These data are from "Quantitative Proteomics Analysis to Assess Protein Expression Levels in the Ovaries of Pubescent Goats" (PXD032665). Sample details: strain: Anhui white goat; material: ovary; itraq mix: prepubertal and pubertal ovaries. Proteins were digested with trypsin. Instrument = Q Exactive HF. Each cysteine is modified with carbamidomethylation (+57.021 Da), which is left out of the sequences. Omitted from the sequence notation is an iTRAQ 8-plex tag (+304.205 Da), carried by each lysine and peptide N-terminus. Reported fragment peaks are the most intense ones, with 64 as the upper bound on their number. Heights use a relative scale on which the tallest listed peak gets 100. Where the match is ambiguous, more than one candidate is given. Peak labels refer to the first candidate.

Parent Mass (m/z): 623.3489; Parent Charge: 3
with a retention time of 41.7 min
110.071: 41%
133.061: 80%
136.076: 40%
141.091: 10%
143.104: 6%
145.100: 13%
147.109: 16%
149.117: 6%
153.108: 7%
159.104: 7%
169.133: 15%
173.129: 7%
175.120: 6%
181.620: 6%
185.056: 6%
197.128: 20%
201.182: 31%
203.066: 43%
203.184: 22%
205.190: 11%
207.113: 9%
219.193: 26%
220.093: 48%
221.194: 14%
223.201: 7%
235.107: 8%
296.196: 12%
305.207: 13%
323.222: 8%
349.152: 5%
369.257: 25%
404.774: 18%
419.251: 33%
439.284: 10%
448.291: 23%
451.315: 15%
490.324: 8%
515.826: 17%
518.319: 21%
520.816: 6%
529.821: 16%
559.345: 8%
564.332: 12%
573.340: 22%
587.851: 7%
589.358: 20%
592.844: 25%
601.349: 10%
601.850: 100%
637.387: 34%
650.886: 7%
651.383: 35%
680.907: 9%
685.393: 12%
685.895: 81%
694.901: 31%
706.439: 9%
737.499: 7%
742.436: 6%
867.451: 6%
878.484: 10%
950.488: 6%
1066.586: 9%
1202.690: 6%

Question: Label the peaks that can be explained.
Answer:
y1	133.061
y2	220.093
b1	737.499
b1²⁺	369.257
b2²⁺	404.774
b3²⁺	448.291
b4²⁺	529.821
b5²⁺	573.340
b6	1202.690
b6²⁺	601.850
b7²⁺	651.383
b8²⁺	694.901
y2-NH3	203.066
y3-H2O	349.152
b3-H2O²⁺	439.284
b4-H2O²⁺	520.816
b5-H2O²⁺	564.332
b6-H2O²⁺	592.844
b8-H2O²⁺	685.895
b9-H2O²⁺	742.436
int(FS-CO)	207.113
int(FS)	235.107
imm Y	136.076

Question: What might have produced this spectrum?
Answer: KASYSGVSLFSN
Confidence: 0.99

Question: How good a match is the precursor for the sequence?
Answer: Calculated m/z 623.3506 implies an error of -2.8 ppm.